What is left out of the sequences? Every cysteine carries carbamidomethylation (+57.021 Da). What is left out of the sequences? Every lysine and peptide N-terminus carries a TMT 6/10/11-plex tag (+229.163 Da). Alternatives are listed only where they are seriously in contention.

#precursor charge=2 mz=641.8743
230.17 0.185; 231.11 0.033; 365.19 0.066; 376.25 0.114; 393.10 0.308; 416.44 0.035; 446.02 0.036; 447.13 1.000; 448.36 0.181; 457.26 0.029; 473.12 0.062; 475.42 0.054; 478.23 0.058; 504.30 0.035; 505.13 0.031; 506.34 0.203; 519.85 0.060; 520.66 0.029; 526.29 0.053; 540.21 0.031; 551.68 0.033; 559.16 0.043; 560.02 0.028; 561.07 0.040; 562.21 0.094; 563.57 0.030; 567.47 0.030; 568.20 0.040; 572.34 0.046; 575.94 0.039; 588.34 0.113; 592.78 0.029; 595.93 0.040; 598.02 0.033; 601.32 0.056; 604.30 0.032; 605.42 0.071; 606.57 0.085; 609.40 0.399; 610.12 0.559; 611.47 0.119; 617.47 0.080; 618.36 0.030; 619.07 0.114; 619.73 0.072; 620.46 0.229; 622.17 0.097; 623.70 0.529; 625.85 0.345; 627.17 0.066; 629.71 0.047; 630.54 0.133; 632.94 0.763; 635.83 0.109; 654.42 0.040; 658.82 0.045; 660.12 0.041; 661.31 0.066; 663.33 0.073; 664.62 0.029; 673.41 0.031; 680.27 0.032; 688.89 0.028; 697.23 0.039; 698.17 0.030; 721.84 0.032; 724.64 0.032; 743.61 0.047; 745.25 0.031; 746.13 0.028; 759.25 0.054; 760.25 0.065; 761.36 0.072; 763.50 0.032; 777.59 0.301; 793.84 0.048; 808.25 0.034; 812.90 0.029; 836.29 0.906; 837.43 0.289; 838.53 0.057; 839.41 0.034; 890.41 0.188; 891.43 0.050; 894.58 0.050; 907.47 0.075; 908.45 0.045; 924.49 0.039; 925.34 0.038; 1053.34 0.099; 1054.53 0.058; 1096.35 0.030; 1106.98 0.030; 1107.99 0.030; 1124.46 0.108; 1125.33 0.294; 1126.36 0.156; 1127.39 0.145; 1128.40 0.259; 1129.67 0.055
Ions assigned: y1+ = 376.25, y2+ = 447.13, y3+ = 562.21, y4+ = 663.33, y5+ = 777.59, y6+ = 890.41, b1+ = 393.10, b2+ = 506.34, b3+ = 620.46, b5+ = 836.29, b6+ = 907.47, a1+ = 365.19, a2+ = 478.23, parent-H2O++ = 632.94, b5+ iso1 = 837.43, y6+ iso1 = 891.43, b6+ iso1 = 908.45
Candidate: YINTDAK
Certainty: near certain, 98%
Mods: only the fixed ones
Error: +0.5 ppm
Explained intensity: 42%
Bond coverage: 6 of 6
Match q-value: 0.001
Neutral mass: 1281.734 Da

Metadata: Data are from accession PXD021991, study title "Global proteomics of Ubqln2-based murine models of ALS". The study covers Homo sapiens and Mus musculus. Experimental condition: material: hippocampus; tmt channels: Ubqln2 knockout and wild type littermates mixed; method: TMT10-plex SPS-MS3, Orbitrap Fusion; fraction: 8. The protease used was trypsin. Fragmentation = CID. Fragment masses are of low resolution, good to about 0.5 m/z.